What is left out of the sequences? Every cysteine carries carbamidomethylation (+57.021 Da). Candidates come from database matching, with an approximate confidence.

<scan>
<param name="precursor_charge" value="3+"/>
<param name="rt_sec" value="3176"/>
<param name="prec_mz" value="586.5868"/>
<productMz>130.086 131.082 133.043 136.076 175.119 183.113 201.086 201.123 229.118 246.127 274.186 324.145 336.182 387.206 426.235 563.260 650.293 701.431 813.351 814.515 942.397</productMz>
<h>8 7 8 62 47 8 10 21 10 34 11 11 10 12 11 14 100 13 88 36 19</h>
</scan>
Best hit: CLLNDEAEYSCEVR, probability 99%
Formula: C71H112N20O28S2; Calculated mass: 1756.7396 Da; Precursor error: -0.6 ppm; Share of listed intensity explained: 81%; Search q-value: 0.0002; Protein: Titin (Ttn, A2ASS6); Neutral mass: 1756.739 Da
Assignments:
175.119  y1
274.186  y2
563.260  y4
650.293  y5
813.351  y6
942.397  y7
387.206  b3
133.043  a1
246.127  a2
201.086  internal-EA
201.123  internal-EV-CO
229.118  internal-EV
136.076  Y immonium

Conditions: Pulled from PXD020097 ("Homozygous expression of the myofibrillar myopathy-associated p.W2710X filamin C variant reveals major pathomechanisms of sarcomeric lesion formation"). Sample origin: Mus musculus. Experimental condition: material: soleus muscle fiber sarcoplasm, laser-microdissected; extract: tryptic digest. Cleavage enzyme: trypsin. Mass spectrometer used: Q Exactive.